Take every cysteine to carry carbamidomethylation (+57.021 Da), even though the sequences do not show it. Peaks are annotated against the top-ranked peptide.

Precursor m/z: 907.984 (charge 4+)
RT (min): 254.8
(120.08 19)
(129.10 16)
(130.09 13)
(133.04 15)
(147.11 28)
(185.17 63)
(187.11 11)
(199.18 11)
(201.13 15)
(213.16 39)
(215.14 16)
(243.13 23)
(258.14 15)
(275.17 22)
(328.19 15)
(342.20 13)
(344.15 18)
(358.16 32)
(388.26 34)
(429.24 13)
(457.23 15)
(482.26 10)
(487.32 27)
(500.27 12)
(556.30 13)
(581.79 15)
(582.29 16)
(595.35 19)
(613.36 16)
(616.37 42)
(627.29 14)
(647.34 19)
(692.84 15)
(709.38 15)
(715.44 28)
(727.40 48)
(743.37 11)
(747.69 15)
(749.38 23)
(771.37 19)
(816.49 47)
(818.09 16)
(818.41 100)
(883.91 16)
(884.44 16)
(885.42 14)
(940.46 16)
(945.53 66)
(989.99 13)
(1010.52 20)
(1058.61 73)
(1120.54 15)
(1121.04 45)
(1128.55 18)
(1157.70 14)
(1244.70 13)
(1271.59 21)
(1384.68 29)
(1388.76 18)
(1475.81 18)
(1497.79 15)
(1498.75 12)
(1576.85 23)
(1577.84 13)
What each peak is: 147.11 -> y1 +K, 275.17 -> y2 +Q, 388.26 -> y3 +L, 487.32 -> y4 +V, 616.37 -> y5 +E, 715.44 -> y6 +V, 816.49 -> y7 +T, 945.53 -> y8 +E, 1058.61 -> y9 +L, 1157.70 -> y10 +V, 1244.70 -> y11 +S, 1388.76 -> y13 +GS, 1475.81 -> y14 +S, 1576.85 -> y15 +T, 213.16 -> b2 +LV, 342.20 -> b3 +E, 500.27 -> b5 +GT, 613.36 -> b6 +I, 727.40 -> b7 +N, 1010.52 -> b10 +PGE, 1271.59 -> b12 +TC, 1384.68 -> b13 +L, 1497.79 -> b14 +I, 129.10 -> y1-H2O, 130.09 -> y1-NH3, 258.14 -> y2-NH3, 482.26 -> b5-H2O, 595.35 -> b6-H2O, 185.17 -> a2, 187.11 -> int(SV), 201.13 -> int(VT), 215.14 -> int(TI), 243.13 -> int(IE), 344.15 -> int(EDV), 358.16 -> int(IED), 429.24 -> int(SVLE), 457.23 -> int(IEDV), 133.04 -> C(cam) immonium
Proposed sequence: LVEGTINPGETCLIIEDVVTSGSSVLETVEVLQK, confident
PTMs: only the fixed ones
Calculated mass: 3627.8805 Da
Share of listed intensity explained: 65%
Protein: Uridine 5'-monophosphate synthase (UMPS, P11172)
Location: 108-141
Species: Homo sapiens
Stretches of unproven order: L1-V2, G4-T5, P8-E10, T11-C12, I15-V19, G22-S23

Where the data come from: Organism(s): Homo sapiens. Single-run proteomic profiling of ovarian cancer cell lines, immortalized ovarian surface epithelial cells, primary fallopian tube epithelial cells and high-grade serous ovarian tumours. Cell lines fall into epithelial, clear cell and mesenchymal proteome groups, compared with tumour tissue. Sample conditions: material: cell line; strain: TYKNU. The enzyme used for digestion was trypsin. Fragmentation = HCD.